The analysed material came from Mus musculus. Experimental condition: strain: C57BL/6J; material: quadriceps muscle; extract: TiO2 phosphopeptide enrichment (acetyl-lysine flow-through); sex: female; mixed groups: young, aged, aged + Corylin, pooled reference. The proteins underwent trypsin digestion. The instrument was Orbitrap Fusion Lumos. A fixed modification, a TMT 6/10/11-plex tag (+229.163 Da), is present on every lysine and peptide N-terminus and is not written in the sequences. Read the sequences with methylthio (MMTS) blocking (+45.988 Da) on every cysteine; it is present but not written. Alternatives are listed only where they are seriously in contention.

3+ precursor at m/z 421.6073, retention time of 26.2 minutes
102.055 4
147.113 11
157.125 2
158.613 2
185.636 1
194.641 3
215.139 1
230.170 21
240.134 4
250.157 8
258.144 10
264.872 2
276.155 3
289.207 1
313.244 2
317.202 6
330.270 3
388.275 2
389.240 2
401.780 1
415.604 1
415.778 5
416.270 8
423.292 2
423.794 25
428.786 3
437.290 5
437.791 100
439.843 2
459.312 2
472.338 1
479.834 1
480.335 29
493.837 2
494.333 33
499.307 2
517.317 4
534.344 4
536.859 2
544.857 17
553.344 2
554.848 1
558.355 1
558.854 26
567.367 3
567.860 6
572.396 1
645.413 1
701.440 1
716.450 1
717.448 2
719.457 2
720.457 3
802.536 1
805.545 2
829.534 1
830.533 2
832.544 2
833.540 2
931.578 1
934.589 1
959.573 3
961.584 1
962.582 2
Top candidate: SLSLSLGK, very likely, 90%
Modified residues: only the fixed ones
Chemical formula: C51[13C]8H105N11[15N]2O16
Share of listed intensity explained: 8%
Backbone bonds with an ion: 5 of 7
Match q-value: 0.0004
Precursor neutral mass: 1261.800 Da
Stretches of unproven order: L4-S5, G7-K8
Assigned peaks:
| m/z | ion |
|---|---|
| 289.207 | a1 |
| 317.202 | b1 |
| 415.604 | prec-H2O 3+ |
| 416.270 | y2-NH3 |
| 499.307 | b3-H2O |
| 517.317 | b3 |
| 717.448 | b5 |
| 802.536 | a6 |
| 830.533 | b6 |
| 833.540 | y6 |